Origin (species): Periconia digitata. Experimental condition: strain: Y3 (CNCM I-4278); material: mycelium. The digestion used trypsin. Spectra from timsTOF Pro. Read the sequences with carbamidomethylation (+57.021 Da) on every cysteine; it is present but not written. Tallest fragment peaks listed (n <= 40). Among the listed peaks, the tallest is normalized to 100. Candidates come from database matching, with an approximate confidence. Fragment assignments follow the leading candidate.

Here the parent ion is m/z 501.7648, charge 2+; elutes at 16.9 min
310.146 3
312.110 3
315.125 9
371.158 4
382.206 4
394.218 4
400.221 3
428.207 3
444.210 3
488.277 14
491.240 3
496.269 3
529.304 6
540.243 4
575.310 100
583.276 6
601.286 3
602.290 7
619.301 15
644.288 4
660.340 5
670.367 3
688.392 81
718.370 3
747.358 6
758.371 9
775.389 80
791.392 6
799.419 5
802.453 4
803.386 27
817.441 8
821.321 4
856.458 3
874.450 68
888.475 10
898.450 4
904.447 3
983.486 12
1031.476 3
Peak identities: {"y4": 488.277, "y5": 575.310, "y6": 688.392, "y7": 817.441, "y8": 874.450, "b4": 315.125, "b5": 428.207, "b7": 644.288, "y7-18": 799.419, "y7-18^2": 400.221, "y8-18": 856.458}
Likeliest peptide: GAGEISEALR
Confidence in the match: 0.99
Not ruled out: none
Elemental formula: C41H71N13O16; Precursor mass error: +0.9 ppm; Matched intensity: 55%; Backbone bonds with an ion: 6 of 9; Species: Periconia digitata; Neutral mass: 1001.515 Da; Stretches of unproven order: G1-A2, A8-R10